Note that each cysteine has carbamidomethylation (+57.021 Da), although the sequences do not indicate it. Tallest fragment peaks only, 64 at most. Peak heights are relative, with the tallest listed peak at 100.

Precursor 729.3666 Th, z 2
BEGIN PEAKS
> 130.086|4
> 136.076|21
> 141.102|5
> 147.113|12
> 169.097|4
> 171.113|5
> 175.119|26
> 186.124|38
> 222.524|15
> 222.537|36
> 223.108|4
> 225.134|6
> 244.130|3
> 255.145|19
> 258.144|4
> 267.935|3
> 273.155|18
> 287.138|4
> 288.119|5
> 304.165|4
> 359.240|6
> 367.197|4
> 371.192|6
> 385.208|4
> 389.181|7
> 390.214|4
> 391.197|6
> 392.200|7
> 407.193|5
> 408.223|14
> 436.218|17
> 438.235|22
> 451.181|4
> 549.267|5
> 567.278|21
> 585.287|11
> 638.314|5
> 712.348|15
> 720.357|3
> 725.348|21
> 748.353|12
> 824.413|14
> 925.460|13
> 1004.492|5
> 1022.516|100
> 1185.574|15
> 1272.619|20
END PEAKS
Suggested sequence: none found
Neutral mass: 1456.719 Da

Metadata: Source organism: Cajanus cajan. The sample: material: leaf. The protease here was trypsin. Acquired on Q Exactive HF.